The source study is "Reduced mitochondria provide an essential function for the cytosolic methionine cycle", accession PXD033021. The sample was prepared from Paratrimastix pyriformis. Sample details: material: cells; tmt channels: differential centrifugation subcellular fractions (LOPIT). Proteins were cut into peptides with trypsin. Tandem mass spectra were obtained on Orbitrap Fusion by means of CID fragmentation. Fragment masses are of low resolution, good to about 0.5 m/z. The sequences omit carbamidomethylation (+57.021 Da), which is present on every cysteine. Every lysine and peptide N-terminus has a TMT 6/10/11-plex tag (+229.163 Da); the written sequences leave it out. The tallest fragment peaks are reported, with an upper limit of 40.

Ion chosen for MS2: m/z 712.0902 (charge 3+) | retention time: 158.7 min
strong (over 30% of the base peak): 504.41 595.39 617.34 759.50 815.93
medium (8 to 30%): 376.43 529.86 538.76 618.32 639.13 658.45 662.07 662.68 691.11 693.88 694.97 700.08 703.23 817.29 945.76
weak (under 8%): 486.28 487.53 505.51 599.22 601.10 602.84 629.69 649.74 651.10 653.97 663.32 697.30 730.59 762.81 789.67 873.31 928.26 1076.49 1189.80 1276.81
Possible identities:
1) FAVAEDTLISQLIQK (99%)
PTMs: only the fixed ones
Precursor error: +1.7 ppm
Bond coverage: 7 of 14
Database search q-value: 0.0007
Protein: FERM domain-containing protein (PAPYR_3103, A0ABQ8UT07)
Location: 16-30
Species: Paratrimastix pyriformis
Peak annotations: y1 = 376.43, y2-NH3 = 487.53, y2 = 504.41, y2 isotope = 505.51, y7++ or b8-H2O++ = 529.86, b8++ = 538.76, b9++ = 595.39, y3 = 617.34, y3 isotope = 618.32, b10++ = 639.13, b11++ = 703.23, y4 = 730.59, b13++ = 815.93, y6 = 945.76, b8 = 1076.49, b9 = 1189.80, b10 = 1276.81